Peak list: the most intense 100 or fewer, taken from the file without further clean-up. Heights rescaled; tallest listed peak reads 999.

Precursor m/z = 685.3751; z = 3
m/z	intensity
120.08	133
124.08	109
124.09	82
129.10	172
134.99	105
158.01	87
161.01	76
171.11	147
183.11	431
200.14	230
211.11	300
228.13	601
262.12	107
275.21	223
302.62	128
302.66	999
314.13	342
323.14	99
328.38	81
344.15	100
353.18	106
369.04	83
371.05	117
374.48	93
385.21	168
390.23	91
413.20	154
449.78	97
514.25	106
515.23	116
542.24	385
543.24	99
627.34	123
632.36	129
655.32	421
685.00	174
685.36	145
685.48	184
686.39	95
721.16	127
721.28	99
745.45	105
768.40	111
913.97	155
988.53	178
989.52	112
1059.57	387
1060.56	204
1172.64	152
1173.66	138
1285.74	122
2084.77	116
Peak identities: 275.21 y2, 390.23 y3, 632.36 y5, 745.45 y6, 988.53 y8, 1059.57 y9, 1172.64 y10, 1285.74 y11, 913.97 y16^2, 228.13 b2, 129.10 y1-18, 211.11 b2-17, 200.14 a2, 314.13 int PTD, 344.15 int DVE, 413.20 int PTDV, 542.24 int PTDVE, 543.24 int PTDVE M+1, 1060.56 y9 M+1
Peptide candidates:
1) INPTDVEIIANELELDKK (prob. 99%)
Molecular formula: C90H152N22O32 | Theoretical neutral mass: 2053.0943 Da | Backbone bonds with an ion: 9 of 17 | Observed mass: 2053.103 Da

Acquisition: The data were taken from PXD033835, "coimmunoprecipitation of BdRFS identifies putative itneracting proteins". The sample was taken from Brachypodium distachyon. enzyme=trypsin. Instrument used: Q Exactive HF. Fragmentation used: HCD.